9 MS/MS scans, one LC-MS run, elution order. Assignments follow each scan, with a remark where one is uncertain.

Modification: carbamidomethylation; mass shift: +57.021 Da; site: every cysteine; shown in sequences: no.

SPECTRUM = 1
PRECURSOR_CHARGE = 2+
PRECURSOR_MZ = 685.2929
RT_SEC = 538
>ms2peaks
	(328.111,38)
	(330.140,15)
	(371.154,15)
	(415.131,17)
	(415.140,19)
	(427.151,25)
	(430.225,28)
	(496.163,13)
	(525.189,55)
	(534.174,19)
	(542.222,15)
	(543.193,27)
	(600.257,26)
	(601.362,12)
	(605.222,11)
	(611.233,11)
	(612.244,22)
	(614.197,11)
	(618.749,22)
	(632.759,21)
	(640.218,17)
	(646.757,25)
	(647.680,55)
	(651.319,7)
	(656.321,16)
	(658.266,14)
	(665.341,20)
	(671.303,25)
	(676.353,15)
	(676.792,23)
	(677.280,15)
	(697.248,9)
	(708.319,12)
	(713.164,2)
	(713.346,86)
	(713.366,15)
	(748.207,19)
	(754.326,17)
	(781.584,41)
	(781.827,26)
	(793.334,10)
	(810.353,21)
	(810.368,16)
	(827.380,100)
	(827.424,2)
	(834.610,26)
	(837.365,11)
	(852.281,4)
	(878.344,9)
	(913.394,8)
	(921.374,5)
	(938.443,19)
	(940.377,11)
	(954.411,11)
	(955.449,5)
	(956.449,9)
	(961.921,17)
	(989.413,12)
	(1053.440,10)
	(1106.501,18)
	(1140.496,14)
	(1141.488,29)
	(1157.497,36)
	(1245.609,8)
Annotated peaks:
430.23,y4
713.35,y7
827.38,y8
955.45,y9
1157.50,y11
328.11,b3
415.14,b4
543.19,b5
810.37,y8-NH3
525.19,b5-H2O
640.22,b6-NH3
852.28,b8-NH3
676.79,parent-NH3^2+
330.14,internal SQN
Match: (+26.02)-DADSQNPDAPEGK 85%
Order not fixed by the main ion series: D1-A2, P7-A9, P10-K13

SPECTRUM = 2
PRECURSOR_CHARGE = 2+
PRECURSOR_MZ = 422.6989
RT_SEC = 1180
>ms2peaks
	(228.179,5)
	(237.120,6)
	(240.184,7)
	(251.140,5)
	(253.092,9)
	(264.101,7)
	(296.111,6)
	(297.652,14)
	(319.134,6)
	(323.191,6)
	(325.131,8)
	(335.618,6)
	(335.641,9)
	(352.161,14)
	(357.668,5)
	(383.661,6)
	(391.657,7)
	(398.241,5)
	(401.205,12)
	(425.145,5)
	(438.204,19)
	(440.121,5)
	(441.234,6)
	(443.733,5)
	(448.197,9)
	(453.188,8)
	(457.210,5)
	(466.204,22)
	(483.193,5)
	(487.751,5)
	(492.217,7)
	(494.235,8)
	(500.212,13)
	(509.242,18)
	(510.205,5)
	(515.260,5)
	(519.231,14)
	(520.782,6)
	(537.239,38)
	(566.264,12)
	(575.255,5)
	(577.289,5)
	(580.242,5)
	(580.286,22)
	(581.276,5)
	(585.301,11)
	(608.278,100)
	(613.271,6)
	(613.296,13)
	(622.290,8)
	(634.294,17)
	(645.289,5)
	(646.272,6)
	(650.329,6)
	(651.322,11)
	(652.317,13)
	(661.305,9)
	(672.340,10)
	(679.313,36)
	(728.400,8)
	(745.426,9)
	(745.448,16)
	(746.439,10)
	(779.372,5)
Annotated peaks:
237.12,y2
466.20,b5
537.24,b6
608.28,b7
679.31,b8
613.27,y6-H2O
448.20,b5-H2O
519.23,b6-H2O
661.31,b8-H2O
509.24,a6
580.29,a7
651.32,a8
352.16,internal VDH
Match: GGVDHAAAF 95%
Chemical formula: C37H53N11O12 | Order not fixed by the main ion series: G1-H5

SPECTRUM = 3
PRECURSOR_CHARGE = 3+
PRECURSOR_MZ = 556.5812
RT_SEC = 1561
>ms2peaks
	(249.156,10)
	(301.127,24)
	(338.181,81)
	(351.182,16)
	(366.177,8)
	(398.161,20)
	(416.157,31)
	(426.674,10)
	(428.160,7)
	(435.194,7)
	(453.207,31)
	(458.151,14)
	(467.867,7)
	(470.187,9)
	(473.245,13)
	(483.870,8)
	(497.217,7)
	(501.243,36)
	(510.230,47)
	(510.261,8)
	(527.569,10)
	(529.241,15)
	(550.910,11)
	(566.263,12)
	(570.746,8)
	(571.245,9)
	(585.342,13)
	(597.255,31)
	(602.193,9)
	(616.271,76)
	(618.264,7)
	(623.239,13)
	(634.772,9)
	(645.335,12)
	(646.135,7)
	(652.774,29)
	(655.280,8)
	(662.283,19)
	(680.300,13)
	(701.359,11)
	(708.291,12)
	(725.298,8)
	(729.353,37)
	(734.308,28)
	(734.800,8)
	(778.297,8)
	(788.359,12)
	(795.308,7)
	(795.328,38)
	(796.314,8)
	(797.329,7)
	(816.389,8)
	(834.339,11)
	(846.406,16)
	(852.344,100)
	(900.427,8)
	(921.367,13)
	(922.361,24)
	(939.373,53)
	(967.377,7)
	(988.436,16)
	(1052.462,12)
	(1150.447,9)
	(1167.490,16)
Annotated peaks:
338.18,y2
453.21,y3
510.23,y4
597.26,y5
680.30,y6
795.33,y7
398.16,y7^2+
852.34,y8
426.67,y8^2+
939.37,y9
470.19,y9^2+
1052.46,y10
1167.49,y11
652.77,y12^2+
734.31,y13^2+
527.57,y14^3+
501.24,b4
616.27,b5
729.35,b6
816.39,b7
988.44,b9
435.19,y3-H2O
662.28,y6-H2O
778.30,y7-NH3
834.34,y8-H2O
921.37,y9-H2O
922.36,y9-NH3
1150.45,y11-NH3
725.30,y13-H2O^2+
570.75,b11-H2O^2+
473.25,a4
701.36,a6
550.91,parent-NH3^3+
301.13,internal YH
366.18,internal HDI
416.16,internal YHD
529.24,internal LYHD
571.25,b11-H2O^2+ 13C
Match: SLYHDISGDT(-18.01)SGDYR 85%
Chemical formula: C71H102N20O27 | Order not fixed by the main ion series: Y14-R15

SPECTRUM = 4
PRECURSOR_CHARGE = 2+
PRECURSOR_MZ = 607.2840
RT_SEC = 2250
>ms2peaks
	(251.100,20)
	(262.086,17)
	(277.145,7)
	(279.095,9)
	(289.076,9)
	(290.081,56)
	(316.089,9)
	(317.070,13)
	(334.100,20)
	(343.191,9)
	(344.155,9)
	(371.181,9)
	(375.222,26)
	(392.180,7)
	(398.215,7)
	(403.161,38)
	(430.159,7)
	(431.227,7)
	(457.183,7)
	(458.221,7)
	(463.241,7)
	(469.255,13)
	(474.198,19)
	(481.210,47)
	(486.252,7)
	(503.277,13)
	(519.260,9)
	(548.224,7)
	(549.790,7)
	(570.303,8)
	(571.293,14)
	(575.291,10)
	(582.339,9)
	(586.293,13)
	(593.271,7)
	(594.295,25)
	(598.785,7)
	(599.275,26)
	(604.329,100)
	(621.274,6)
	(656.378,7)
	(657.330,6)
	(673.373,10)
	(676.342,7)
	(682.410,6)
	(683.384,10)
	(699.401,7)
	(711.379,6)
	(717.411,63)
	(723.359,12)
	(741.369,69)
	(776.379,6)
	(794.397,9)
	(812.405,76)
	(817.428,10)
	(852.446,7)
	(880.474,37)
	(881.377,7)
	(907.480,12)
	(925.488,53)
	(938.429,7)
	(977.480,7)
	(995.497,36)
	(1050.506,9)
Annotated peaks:
375.22,y3
503.28,y4
604.33,y5
717.41,y6
880.47,y7
995.50,y8
334.10,b2
938.43,b7
486.25,y4-NH3
699.40,y6-H2O
977.48,y8-H2O
316.09,b2-H2O
598.79,parent-NH3^2+
392.18,internal DYL
458.22,internal TQVE
Match: W(+31.99)DYLTQVEK 90%
Chemical formula: C55H80N12O19 | Order not fixed by the main ion series: E8-K9

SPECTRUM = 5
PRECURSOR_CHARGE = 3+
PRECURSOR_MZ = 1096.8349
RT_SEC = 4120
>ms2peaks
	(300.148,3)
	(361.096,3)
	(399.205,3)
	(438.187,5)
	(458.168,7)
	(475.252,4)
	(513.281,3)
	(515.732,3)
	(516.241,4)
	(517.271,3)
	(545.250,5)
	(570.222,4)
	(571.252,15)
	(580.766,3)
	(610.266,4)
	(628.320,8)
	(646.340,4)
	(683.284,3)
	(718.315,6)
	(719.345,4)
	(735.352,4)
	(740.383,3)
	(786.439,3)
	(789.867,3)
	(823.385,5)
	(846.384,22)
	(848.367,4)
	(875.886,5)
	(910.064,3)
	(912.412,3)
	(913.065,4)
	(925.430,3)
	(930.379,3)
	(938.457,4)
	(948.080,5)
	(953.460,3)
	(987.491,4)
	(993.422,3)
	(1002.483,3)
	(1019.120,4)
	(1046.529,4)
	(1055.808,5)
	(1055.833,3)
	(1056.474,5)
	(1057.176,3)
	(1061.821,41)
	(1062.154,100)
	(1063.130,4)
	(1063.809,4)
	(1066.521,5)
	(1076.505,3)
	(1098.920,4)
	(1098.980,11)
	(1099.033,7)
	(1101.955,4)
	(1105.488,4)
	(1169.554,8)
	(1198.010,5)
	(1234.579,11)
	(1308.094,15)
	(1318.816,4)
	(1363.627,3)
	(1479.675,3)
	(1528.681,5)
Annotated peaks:
458.17,b4
571.25,b5
718.32,b6
846.38,b7
1363.63,b11
925.43,b8-H2O
Match: CPEALFQPCFLGM(+15.99)ESCGIHKTTFN(+0.98)SIVK 30%; CPEALFQPCFLGM(+15.99)ESCGIHKTTFNSIVK at M+1 20%

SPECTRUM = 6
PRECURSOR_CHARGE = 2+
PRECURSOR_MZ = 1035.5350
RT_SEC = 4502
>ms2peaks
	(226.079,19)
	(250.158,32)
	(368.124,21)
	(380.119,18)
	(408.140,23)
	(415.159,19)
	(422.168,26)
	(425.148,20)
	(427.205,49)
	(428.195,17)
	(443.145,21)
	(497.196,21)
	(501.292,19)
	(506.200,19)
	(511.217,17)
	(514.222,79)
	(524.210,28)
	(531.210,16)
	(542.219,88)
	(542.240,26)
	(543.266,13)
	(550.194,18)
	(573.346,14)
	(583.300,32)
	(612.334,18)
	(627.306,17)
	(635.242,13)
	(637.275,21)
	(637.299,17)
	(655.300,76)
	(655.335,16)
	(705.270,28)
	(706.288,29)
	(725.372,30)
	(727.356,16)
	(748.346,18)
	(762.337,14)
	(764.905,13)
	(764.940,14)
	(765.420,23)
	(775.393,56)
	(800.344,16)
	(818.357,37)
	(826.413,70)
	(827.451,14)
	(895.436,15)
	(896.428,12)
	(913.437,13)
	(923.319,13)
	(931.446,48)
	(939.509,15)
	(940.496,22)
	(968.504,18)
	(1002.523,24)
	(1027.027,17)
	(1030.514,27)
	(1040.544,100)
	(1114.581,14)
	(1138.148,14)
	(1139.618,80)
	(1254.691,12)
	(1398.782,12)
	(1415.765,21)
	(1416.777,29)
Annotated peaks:
427.21,y3
583.30,y5
725.37,y7
826.41,y8
939.51,y9
1040.54,y10
1139.62,y11
1415.77,y13
764.94,y14^2+
443.15,b6
542.22,b7
655.30,b8
818.36,b9
931.45,b10
1030.51,b11
368.12,b5-H2O
425.15,b6-H2O
524.21,b7-H2O
637.30,b8-H2O
800.34,b9-H2O
913.44,b10-H2O
514.22,a7
627.31,a8
1002.52,a11
1027.03,parent-NH3^2+
1416.78,y13 13C
Match: D(-18.01)GSSGGVIYLVTITAAGVDHR 35%; DGS(-18.01)SGGVIYLVTITAAGVDHR 30%; DGSS(-18.01)GGVIYLVTITAAGVDHR 25%

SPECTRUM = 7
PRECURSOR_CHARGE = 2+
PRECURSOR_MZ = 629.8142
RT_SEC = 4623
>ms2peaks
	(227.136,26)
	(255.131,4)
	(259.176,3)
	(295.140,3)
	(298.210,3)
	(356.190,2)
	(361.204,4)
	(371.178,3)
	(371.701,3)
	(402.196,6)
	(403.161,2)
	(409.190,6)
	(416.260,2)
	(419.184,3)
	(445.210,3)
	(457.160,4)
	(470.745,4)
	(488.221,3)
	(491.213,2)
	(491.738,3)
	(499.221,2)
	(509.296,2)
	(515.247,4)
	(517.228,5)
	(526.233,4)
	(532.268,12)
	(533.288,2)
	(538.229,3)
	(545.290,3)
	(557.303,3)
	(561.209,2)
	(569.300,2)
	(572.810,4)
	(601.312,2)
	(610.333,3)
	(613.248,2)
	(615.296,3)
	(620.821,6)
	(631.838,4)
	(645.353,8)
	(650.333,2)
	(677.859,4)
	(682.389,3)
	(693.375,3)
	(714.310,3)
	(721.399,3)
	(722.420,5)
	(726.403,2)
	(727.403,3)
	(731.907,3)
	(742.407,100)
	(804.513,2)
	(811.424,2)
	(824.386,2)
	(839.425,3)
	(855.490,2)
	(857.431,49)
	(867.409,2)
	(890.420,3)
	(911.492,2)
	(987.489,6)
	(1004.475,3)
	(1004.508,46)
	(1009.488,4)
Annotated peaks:
419.18,y3
532.27,y4
645.35,y5
742.41,y6
371.70,y6^2+
857.43,y7
1004.51,y8
255.13,b2
402.20,b3
517.23,b4
515.25,y4-NH3
839.43,y7-H2O
987.49,y8-NH3
499.22,b4-H2O
227.14,a2
620.82,parent-H2O^2+
Match: (+26.02)-DLFDPIIEDR 80%

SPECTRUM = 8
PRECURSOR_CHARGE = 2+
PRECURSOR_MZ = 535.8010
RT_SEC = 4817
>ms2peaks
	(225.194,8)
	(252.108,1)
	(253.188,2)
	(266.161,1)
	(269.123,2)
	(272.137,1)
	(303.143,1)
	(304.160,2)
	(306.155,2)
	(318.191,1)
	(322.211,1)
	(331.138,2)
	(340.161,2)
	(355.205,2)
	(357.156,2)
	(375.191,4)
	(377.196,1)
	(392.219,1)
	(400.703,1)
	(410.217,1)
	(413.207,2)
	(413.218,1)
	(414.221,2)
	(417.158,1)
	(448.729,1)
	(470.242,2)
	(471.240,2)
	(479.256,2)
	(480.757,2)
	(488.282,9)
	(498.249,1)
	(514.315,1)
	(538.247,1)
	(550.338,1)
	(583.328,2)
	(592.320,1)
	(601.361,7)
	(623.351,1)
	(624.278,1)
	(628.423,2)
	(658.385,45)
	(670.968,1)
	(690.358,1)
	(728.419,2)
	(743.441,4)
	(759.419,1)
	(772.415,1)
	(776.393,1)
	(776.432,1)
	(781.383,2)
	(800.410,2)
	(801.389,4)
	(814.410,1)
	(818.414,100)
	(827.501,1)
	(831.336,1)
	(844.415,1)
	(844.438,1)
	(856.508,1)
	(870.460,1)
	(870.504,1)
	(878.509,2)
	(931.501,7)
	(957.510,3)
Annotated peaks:
304.16,y2
488.28,y4
601.36,y5
658.39,y6
818.41,y7
931.50,y8
253.19,b2
413.22,b3
470.24,b4
583.33,b5
800.41,y7-H2O
801.39,y7-NH3
400.70,y7-H2O^2+
225.19,a2
Match: (+26.02)-LLCGLLAER 85%
Order not fixed by the main ion series: L6-A7, E8-R9

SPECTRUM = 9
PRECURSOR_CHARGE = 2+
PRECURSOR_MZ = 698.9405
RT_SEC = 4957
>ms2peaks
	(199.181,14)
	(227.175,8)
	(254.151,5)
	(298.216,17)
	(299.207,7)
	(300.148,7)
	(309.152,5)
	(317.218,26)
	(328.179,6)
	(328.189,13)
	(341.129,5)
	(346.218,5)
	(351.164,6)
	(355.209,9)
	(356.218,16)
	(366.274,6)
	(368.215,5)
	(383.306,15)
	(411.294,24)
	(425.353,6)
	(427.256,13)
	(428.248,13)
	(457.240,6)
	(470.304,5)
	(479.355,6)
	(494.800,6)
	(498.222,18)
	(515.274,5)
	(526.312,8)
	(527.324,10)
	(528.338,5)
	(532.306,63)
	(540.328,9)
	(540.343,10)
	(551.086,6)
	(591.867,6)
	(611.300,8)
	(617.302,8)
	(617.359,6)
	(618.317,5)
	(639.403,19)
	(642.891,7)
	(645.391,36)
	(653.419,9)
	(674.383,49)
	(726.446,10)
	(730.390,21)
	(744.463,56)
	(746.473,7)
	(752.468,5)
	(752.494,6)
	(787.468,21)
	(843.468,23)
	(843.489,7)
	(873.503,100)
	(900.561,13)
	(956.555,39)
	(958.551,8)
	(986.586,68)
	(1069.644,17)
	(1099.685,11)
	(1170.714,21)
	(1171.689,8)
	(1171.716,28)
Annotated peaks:
317.22,y2
532.31,y4
645.39,y5
744.46,y6
873.50,y7
986.59,y8
1099.69,y9
1170.71,y10
227.18,b2
298.22,b3
411.29,b4
653.42,b6
752.49,b7
299.21,y2-H2O
428.25,y3-NH3
515.27,y4-NH3
726.45,y6-H2O
199.18,a2
356.22,internal LLE
427.26,internal ALLE
1171.72,y10 13C
Match: LIALLEVLSQK(+42.01)K 85%
Chemical formula: C65H117N15O18 | Order not fixed by the main ion series: S9-Q10, K11-K12

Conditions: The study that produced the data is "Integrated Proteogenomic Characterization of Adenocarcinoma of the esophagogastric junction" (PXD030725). The sample originates from Homo sapiens. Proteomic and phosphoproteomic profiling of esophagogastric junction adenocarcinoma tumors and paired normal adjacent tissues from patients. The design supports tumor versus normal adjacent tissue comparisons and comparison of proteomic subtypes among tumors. The sample: material: esophagogastric junction tissue. Digest: trypsin. The experiment used autoflex as its mass spectrometer.